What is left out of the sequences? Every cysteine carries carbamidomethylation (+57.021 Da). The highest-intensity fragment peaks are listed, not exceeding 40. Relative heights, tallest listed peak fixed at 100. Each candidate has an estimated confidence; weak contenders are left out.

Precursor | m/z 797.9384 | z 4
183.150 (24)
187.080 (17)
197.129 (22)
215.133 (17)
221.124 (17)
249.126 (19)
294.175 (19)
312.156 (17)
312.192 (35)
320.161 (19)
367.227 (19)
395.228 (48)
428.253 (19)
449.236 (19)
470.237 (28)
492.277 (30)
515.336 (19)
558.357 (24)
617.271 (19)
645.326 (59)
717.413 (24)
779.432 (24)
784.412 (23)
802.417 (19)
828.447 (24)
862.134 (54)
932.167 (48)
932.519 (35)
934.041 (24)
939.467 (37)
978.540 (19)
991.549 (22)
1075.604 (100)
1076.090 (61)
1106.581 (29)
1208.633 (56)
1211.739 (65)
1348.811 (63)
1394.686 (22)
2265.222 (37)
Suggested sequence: [Gln->pyro-Glu]-QGLLPLTFADPADYNKIHPVDKLTIQGLK
ID confidence: fairly confident, 90%
Monoisotopic mass: 3187.7281 Da
Precursor mass error: -1.1 ppm
Explained intensity: 60%
Backbone bonds with an ion: 12 of 28
Peaks accounted for: int. PV = 197.13; int. PVD = 312.16; int. PLT = 312.19; int. TFA = 320.16; b4 = 395.23; y4-NH3 = 428.25; b5 = 492.28; y5 = 558.36; int. PLTFAD = 645.33; y19+++ = 717.41; y21+++ = 779.43; y22+++ = 828.45; y23+++ = 862.13; y25+++ = 932.17; y16++ = 934.04; y17++ = 991.55; y19++ = 1075.60; y11 = 1211.74; y12 = 1348.81; y20 = 2265.22

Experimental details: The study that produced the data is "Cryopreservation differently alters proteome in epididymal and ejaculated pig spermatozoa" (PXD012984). The analysed material came from Sus scrofa domesticus. The proteins underwent trypsin digestion. Spectrometer: TripleTOF 5600.